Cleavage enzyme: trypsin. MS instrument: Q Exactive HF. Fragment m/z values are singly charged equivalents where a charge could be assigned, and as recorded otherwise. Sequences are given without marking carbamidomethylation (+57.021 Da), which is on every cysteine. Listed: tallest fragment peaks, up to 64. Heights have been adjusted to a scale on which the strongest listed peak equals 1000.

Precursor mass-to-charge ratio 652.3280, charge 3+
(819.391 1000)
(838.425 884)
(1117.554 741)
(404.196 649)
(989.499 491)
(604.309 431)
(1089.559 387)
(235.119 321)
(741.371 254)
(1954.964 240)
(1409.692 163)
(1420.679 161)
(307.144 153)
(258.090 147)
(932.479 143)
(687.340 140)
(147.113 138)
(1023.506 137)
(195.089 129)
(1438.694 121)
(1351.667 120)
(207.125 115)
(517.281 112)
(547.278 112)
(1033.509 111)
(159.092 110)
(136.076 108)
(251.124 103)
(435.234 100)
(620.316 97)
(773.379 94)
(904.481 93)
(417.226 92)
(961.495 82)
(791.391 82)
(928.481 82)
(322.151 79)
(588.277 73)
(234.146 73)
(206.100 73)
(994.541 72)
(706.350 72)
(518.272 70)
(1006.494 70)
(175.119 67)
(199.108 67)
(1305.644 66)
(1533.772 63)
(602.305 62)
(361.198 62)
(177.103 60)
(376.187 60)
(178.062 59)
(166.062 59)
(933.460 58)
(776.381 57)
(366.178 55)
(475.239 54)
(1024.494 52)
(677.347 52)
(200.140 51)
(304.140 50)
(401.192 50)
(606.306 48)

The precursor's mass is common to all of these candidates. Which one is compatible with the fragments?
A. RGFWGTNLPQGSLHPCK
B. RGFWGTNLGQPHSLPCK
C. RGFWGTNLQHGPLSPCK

Choice B, RGFWGTNLGQPHSLPCK. Match counts for b and y ions: 12 for A, 15 for B and 11 for C.

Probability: 99%
Fragment assignments: 147.11 (y1), 159.09 (imm(W)), 207.13 (internal PH-28), 235.12 (internal PH), 258.09 (internal PC), 304.14 (internal PHS-18), 307.14 (y2), 322.15 (internal PHS), 361.20 (b3), 401.19 (b7-18^2+), 404.20 (y3), 435.23 (internal PHSL), 517.28 (y4), 547.28 (b4), 687.34 (b6-18), 741.37 (y6), 791.39 (a7), 819.39 (b7), 838.43 (y7), 904.48 (a8), 932.48 (b8), 961.50 (a9), 989.50 (b9), 1023.51 (y9), 1089.56 (a10), 1117.55 (b10), 1351.67 (b12), 1420.68 (b13-18), 1438.69 (b13), 1533.77 (b14-18), 1954.96 (precursor)